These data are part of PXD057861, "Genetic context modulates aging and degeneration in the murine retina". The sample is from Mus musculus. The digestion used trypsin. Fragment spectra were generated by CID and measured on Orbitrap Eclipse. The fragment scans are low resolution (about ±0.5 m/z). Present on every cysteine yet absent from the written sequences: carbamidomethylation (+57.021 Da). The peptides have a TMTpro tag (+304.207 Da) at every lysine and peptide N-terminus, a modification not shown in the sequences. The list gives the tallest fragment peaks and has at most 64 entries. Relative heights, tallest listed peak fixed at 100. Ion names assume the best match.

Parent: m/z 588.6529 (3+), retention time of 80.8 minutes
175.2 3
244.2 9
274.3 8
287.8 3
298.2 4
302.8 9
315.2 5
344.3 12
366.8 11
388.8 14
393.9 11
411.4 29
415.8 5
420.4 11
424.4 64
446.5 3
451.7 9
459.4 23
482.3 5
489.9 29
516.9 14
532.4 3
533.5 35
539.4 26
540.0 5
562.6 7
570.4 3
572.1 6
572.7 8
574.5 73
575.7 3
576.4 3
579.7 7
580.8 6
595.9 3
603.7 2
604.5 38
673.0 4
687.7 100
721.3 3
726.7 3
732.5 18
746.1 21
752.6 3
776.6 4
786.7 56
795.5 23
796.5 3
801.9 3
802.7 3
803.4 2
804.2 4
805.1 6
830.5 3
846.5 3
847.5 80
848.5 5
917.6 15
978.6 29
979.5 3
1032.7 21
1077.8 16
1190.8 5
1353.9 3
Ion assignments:
175.2	y1
274.3	y2
411.4	y3
574.5	y4
287.8	y4^2
687.7	y5
344.3	y5^2
393.9	y6^2
917.6	y7
459.4	y7^2
1032.7	y8
516.9	y8^2
673.0	y11^2
420.4	b1
533.5	b2
604.5	b3
302.8	b3^2
732.5	b4
366.8	b4^2
847.5	b5
424.4	b5^2
978.6	b6
489.9	b6^2
1077.8	b7
539.4	b7^2
1190.8	b8
595.9	b8^2
1353.9	b9
746.1	b10^2
795.5	b11^2
572.1	y9-18^2
830.5	b5-17
786.7	y6 or b11-18^2
575.7	y4 iso1
848.5	b5 iso1
979.5	b6 iso1
Match: DIAQDMVLYHVR
Probability: 0.99
Molecular formula: C72[13C]7H127N19[15N]2O22S
Monoisotopic mass: 1762.9361 Da
Precursor mass error: +0.4 ppm
Share of listed intensity explained: 86%
Source protein: Rod cGMP-specific 3',5'-cyclic phosphodiesterase subunit beta (Pde6b, P23440)
Protein's organism: Mus musculus
Order not shown by the fragments: none